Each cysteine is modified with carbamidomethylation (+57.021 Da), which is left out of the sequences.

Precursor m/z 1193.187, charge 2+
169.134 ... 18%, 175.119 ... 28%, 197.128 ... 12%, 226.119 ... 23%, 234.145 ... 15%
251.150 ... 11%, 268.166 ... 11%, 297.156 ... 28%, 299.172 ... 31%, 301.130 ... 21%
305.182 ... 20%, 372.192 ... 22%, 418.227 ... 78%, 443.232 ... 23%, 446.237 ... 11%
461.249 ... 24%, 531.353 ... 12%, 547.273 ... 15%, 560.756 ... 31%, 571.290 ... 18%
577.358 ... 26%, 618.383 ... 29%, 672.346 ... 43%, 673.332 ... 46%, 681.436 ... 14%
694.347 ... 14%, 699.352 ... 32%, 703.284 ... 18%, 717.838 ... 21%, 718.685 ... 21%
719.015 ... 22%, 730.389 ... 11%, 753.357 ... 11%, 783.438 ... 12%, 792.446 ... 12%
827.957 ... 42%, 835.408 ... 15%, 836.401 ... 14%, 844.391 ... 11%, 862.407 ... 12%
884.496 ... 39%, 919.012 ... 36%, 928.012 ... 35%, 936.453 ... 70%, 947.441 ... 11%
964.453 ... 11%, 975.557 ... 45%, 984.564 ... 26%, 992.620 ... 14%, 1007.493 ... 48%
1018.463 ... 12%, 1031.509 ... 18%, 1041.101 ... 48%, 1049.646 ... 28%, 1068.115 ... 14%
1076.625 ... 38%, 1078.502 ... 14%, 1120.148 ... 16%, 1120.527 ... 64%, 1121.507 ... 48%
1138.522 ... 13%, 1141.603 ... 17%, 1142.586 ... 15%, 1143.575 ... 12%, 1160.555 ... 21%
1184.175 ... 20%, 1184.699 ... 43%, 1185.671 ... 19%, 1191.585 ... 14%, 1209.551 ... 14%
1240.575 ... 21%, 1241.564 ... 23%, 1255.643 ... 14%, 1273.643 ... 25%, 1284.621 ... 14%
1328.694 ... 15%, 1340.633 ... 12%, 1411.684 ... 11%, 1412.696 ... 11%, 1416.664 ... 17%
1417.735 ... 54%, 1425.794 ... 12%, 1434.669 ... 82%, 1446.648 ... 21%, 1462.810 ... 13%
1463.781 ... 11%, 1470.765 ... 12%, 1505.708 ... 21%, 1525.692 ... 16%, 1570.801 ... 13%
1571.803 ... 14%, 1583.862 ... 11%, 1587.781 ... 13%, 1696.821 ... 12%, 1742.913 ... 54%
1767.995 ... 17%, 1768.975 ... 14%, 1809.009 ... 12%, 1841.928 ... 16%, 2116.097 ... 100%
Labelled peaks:
234.145 y2 +SK
305.182 y3 +A
531.353 y5 +LI
618.383 y6 +S
1809.009 y18
1068.115 y21(2+) +LGR
251.150 b2 +HL
577.358 b5 +LGR
1425.794 b13
1583.862 b15 +SA
792.446 b15(2+)
827.957 b16(2+) +A
1767.995 b17 +I
884.496 b17(2+)
928.012 b18(2+) +S
984.564 b19(2+) +L
1041.101 b20(2+) +I
1076.625 b21(2+) +A
1120.148 b22(2+) +S
783.438 b15-18(2+)
919.012 b18-18(2+)
975.557 b19-18(2+)
1184.175 precursor-18(2+)
Peptide: HLLGRPPINQAEVSAAISLIASK
Confidence in the match: confident, 99%
Runners-up: nothing close
Elemental formula: C106H181N31O31
Calculated mass: 2384.3540 Da
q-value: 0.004
Precursor neutral mass: 2384.359 Da
Order taken from the database: H1-L2, L3-R5, P6-V13, S14-A15

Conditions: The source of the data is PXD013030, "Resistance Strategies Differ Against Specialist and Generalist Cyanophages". Protease: trypsin. Acquisition: HCD on Q Exactive.